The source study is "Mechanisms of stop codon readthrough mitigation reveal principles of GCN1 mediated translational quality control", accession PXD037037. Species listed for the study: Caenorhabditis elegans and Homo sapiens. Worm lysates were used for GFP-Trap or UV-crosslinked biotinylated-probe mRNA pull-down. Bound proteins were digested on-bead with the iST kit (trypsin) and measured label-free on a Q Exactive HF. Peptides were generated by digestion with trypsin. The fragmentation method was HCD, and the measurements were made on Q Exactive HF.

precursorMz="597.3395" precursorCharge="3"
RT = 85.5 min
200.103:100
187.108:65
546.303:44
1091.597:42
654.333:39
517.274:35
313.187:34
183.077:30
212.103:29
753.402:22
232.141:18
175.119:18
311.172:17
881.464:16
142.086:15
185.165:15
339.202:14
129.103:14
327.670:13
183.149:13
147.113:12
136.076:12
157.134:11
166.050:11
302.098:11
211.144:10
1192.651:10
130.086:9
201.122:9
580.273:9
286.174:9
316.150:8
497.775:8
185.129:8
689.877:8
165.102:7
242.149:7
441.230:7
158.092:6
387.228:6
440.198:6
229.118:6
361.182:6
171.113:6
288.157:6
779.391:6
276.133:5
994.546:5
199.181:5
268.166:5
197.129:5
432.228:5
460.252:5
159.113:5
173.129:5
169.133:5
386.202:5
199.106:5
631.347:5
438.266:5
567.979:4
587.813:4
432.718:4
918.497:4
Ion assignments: {"175.119": "y1 +R", "232.141": "y2 +G", "361.182": "y3 +E", "460.252": "y4 +V", "517.274": "y5 +G", "654.333": "y6 +H", "327.670": "y6^2+", "753.402": "y7 +V", "881.464": "y8 +Q", "441.230": "y8^2+", "994.546": "y9 +I", "497.775": "y9^2+", "1091.597": "y10 +P", "546.303": "y10^2+", "1192.651": "y11 +T", "689.877": "y12^2+ +K[Carboxymethyl]", "200.103": "b2 +AQ", "313.187": "b3 +L", "158.092": "y1-17", "432.228": "y8-18^2+", "432.718": "y8-17^2+", "183.077": "b2-17", "171.113": "TP-28 internal", "183.149": "PI-28 internal", "199.106": "TP internal", "201.122": "VE-28 internal", "211.144": "PI internal", "229.118": "VE internal", "242.149": "QL internal", "286.174": "VK[Carboxymethyl] internal", "288.157": "K[Carboxymethyl]T internal", "339.202": "PIQ internal"}
Top hit: AQLVK[Carboxymethyl]TPIQVHGVEGR - 0.75
Measured neutral mass: 1788.997 Da